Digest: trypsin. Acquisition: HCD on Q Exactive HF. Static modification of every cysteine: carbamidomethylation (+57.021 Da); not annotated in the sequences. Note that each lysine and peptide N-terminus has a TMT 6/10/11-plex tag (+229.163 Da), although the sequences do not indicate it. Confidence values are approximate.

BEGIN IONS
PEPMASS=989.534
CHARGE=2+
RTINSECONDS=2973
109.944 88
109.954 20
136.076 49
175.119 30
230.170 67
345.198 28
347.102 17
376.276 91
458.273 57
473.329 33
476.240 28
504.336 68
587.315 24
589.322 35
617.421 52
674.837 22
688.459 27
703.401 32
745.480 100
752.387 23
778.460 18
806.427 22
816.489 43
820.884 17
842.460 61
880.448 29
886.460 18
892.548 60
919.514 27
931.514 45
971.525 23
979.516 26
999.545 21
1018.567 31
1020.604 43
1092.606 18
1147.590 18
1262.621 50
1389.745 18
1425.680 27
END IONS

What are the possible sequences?
DMLYQVLAVEEPSVR, probability 0.99

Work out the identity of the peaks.
m/z 175.119: y1
m/z 458.273: y4
m/z 587.315: y5
m/z 886.460: y8
m/z 999.545: y9
m/z 1389.745: y12
m/z 345.198: b1
m/z 476.240: b2
m/z 589.322: b3
m/z 752.387: b4
m/z 880.448: b5
m/z 979.516: b6
m/z 1092.606: b7
m/z 136.076: imm Y
m/z 230.170: cleaved tag